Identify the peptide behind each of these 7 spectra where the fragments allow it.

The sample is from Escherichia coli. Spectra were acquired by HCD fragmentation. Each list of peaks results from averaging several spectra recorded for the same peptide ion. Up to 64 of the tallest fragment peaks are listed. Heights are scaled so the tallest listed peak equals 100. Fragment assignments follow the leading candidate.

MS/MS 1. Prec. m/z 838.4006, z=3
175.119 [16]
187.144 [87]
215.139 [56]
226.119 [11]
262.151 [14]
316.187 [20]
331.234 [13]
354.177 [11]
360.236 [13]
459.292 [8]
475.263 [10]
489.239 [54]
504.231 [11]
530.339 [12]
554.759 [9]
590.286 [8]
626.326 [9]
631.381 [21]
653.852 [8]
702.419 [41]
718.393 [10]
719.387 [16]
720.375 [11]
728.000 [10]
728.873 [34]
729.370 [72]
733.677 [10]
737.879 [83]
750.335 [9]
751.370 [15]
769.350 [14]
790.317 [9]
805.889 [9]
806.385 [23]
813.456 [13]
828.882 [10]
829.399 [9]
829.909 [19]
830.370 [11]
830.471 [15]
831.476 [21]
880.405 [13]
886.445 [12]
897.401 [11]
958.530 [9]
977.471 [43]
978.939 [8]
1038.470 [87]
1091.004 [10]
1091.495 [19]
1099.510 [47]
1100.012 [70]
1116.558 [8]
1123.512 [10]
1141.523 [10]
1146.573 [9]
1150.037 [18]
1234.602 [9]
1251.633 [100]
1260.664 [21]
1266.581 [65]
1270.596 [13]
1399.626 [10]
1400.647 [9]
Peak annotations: 331.234 is y(3) +ALK | 459.292 is y(4) +Q | 530.339 is y(5) +A | 631.381 is y(6) +T | 702.419 is y(7) +A | 830.471 is y(8) +Q | 958.530 is y(9) +Q | 1099.510 is y(19)^2+ | 1150.037 is y(20)^2+ +T | 215.139 is b(2) +TL | 316.187 is b(3) +T | 813.456 is y(8)-NH3 | 1091.004 is y(19)-NH3^2+ | 1141.523 is y(20)-NH3^2+ | 897.401 is b(15)-H2O^2+ | 187.144 is a(2) | 354.177 is int. PQQ | 750.335 is int. PQQQHM | 1091.495 is y(19)-NH3^2+ isotope | 1100.012 is y(19)^2+ isotope
Peptide candidates:
  TLTPQQQHMTS(+27.99)C(+57.02)NQQATAQALK | favoured, 65%
  TLTPQQQHMT(+27.99)SC(+57.02)NQQATAQALK | outside chance, 25%

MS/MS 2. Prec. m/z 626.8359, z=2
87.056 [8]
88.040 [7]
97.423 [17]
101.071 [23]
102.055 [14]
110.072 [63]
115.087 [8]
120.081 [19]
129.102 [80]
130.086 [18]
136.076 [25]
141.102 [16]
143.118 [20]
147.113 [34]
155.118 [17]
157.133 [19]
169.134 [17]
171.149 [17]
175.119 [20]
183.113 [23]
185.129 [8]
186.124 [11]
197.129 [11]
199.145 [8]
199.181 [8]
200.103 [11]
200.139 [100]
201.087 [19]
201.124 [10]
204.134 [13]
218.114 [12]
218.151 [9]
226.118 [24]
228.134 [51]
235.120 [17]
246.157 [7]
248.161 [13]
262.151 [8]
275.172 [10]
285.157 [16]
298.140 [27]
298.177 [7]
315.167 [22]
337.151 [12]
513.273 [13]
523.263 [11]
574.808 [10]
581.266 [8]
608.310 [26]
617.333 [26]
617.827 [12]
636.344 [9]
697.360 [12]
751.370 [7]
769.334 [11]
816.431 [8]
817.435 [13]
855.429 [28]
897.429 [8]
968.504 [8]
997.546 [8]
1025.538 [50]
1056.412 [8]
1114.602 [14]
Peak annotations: 147.113 is y(1) +K | 204.134 is y(2) +G | 275.172 is y(3) +A | 697.360 is y(6) +H(+57.02)ID | 855.429 is y(8) +SA | 968.504 is y(9) +I | 1025.538 is y(10) +G | 513.273 is y(10)^2+ | 228.134 is b(2) +NI | 285.157 is b(3) +G | 129.102 is y(1)-H2O | 130.086 is y(1)-NH3 | 186.124 is y(2)-H2O | 751.370 is y(7)-NH3 | 87.056 is a(1) | 200.139 is a(2) | 617.827 is p-H2O^2+ | 88.040 is D immonium | 110.072 is H immonium
Peptide candidates:
  NIGISAH(+57.02)IDAGK | favoured, 80%
  NIGISAHID(+57.02)AGK | outside chance, 15%
Protein match: Elongation factor G (fusA, P0A6M8)

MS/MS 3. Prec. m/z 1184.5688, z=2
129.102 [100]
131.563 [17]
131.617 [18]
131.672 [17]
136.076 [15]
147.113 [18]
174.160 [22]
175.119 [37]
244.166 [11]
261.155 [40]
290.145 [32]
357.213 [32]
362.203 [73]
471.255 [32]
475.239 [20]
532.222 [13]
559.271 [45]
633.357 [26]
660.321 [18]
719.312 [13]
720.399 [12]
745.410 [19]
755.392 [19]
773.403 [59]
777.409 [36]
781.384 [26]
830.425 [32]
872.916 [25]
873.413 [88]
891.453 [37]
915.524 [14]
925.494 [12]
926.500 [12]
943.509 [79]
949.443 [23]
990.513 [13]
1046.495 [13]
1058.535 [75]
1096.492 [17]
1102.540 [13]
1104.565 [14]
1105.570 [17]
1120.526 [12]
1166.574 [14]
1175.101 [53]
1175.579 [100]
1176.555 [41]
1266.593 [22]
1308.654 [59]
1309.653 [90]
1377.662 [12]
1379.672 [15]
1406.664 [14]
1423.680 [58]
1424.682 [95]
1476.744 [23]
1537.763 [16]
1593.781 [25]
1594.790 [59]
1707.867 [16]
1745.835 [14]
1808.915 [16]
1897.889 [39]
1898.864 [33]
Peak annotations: 175.119 is y(1) +R | 290.145 is y(2) +D | 781.384 is y(6) | 1096.492 is y(9) +AED | 1266.593 is y(11) +GL | 1379.672 is y(12) +L | 1897.889 is y(16) | 949.443 is y(16)^2+ | 1120.526 is y(19)^2+ +NVE | 471.255 is b(4) | 1102.540 is b(9) | 136.076 is Y immonium | 1898.864 is y(16) isotope
Peptide candidates:
  KNVEPYEELGLAEDKFTDDR | probable, 90%
Matched intensity: 15% | Protein match: Arsenate reductase (arsC, P0AB96)

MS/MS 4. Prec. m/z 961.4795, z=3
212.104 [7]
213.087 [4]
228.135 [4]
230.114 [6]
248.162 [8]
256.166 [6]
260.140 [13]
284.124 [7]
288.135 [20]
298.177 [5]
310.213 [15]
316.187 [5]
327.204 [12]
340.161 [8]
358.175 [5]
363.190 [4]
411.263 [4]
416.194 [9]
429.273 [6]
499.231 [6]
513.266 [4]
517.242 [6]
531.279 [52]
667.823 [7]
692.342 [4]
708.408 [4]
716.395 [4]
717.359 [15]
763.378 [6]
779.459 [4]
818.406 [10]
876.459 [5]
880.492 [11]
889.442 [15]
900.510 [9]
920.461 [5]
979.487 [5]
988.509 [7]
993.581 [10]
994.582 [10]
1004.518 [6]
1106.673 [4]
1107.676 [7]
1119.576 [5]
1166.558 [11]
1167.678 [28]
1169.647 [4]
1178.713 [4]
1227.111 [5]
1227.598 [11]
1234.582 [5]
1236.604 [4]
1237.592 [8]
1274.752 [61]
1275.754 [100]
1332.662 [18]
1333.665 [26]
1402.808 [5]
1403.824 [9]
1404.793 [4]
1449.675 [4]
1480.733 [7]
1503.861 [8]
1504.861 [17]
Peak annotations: 248.162 is y(2) +TK | 363.190 is y(3) +D | 531.279 is y(5) +PA | 717.359 is y(6) +W | 818.406 is y(7) +T | 889.442 is y(8) +A | 988.509 is y(9) +V | 1234.582 is y(11) +DM | 1449.675 is y(13) +SQ | 1227.598 is y(22)^2+ | 429.273 is b(4) | 513.266 is y(5)-H2O | 310.213 is b(3)-H2O | 411.263 is b(4)-H2O | 284.124 is int. PAD | 298.177 is int. TIT-H2O | 316.187 is int. TIT | 692.342 is int. PETINH
Peptide candidates:
  LTITPETINHALQ(+0.98)SQDMVATWPADTK | favoured, 65%
  LTITPETIN(+0.98)HALQSQDMVATWPADTK | outside chance, 20%
  none of these | outside chance, 15%
Protein match: Protein YhjJ (yhjJ, P37648)

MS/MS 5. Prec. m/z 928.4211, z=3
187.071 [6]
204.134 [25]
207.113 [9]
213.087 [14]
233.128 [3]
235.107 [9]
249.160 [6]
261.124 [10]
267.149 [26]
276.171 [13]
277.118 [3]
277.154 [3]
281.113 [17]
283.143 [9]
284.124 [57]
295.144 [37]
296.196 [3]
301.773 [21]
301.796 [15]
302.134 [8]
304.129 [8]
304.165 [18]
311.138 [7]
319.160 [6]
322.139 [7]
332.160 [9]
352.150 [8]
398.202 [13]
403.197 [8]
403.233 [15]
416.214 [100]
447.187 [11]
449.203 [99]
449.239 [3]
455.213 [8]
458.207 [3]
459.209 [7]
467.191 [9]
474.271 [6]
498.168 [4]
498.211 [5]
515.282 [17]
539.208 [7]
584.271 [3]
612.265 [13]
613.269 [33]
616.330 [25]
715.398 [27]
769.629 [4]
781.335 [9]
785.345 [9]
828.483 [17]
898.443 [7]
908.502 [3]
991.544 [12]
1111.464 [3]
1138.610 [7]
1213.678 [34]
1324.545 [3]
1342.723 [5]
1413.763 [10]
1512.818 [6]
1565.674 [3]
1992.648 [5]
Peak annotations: 204.134 is y(2) +GK | 319.160 is y(3) +D | 416.214 is y(4) +P | 515.282 is y(5) +V | 616.330 is y(6) +T | 715.398 is y(7) +V | 828.483 is y(8) +L | 991.544 is y(9) +Y | 1138.610 is y(10) +F | 235.107 is b(2) +AY | 322.139 is b(3) +S | 584.271 is b(5) +YV | 302.134 is y(3)-NH3 | 398.202 is y(4)-H2O | 304.129 is b(3)-H2O | 467.191 is b(4)-H2O | 207.113 is a(2) | 455.213 is int. PDLE | 539.208 is int. PDNPD
Peptide candidates:
  AYSYVNS(+79.97)PDNPDLEFYLVTVPDGK | favoured, 70%
  AYSYVNSPDNPDLEFY(+79.97)LVTVPDGK | outside chance, 30%
Protein match: Flavodoxin/ferredoxin--NADP reductase (fpr, P28861)

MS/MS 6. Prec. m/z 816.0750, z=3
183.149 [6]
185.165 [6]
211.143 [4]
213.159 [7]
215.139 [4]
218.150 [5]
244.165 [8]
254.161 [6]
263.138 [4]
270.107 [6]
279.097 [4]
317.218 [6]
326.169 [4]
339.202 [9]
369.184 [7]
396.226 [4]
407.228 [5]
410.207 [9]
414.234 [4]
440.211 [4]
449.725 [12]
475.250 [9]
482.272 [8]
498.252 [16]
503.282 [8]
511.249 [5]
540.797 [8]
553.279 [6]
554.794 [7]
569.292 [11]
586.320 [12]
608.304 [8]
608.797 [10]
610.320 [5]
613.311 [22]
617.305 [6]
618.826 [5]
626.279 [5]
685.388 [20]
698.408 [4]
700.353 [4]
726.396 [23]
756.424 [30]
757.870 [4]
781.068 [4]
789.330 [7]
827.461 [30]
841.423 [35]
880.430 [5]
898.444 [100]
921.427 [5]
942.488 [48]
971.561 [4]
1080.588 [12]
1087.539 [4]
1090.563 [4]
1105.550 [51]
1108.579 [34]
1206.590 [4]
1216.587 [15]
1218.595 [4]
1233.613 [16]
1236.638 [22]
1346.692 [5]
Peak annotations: 218.150 is y(2) +AK | 317.218 is y(3) +V | 503.282 is y(5) +AD | 254.161 is b(2) +RP | 369.184 is b(3) +D | 482.272 is b(4) +L | 613.311 is b(5) +M | 726.396 is b(6) +I | 841.423 is b(7) +D | 898.444 is b(8) +G | 449.725 is b(8)^2+ | 498.252 is b(9)^2+ +P | 1108.579 is b(10) +L | 554.794 is b(10)^2+ | 1236.638 is b(11) +Q | 618.826 is b(11)^2+ | 700.353 is b(12)^2+ +Y | 757.870 is b(13)^2+ +D | 414.234 is y(4)-H2O | 880.430 is b(8)-H2O | 1090.563 is b(10)-H2O | 698.408 is a(6) | 1080.588 is a(10) | 183.149 is int. PL-CO | 211.143 is int. PL | 270.107 is int. DGP | 279.097 is int. YD | 326.169 is int. PDL | 339.202 is int. PLQ | 396.226 is int. GPLQ
Peptide candidates:
  RPDLMIDGPLQYDAAVM(+57.02)ADVAK | probable, 95%
Matched intensity: 51% | Protein match: Phosphate acetyltransferase (pta, P0A9M8)

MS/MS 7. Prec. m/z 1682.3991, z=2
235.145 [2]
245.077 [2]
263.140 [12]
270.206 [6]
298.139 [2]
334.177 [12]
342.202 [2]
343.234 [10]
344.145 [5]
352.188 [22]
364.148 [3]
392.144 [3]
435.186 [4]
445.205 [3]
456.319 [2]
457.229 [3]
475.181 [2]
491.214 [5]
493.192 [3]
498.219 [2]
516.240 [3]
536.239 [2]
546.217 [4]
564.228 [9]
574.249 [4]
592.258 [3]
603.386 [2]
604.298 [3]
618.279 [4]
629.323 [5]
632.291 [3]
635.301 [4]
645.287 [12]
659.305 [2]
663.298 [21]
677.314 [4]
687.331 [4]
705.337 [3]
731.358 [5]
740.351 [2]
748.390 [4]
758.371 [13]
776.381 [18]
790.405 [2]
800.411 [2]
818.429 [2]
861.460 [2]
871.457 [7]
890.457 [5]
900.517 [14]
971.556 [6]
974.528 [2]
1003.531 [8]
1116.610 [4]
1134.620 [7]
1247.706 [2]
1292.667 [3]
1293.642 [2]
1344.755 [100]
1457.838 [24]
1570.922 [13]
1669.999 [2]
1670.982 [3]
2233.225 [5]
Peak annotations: 343.234 is y(3) +PVK | 456.319 is y(4) +I | 603.386 is y(5) +F | 900.517 is y(8) +PAE | 971.556 is y(9) +A | 1134.620 is y(10) +Y | 1247.706 is y(11) +I | 1344.755 is y(12) +P | 1457.838 is y(13) +L | 1570.922 is y(14) +I | 1669.999 is y(15) +V | 2233.225 is y(20) | 1116.610 is y(10)-H2O | 245.077 is int. DE | 298.139 is int. PAE | 342.202 is int. EVI | 344.145 is int. DEV | 364.148 is int. TFD | 392.144 is int. FDE | 435.186 is int. ATFD | 445.205 is int. PAEF | 457.229 is int. DEVI | 491.214 is int. FDEV | 493.192 is int. TFDE | 1670.982 is y(15) isotope
Peptide candidates:
  M(+15.99)AIEQTAITRATFDEVILPIYAPAEFIPVK | probable, 90%
Matched intensity: 50% | Protein match: Acetylornithine/succinyldiaminopimelate aminotransferase (argD, P18335)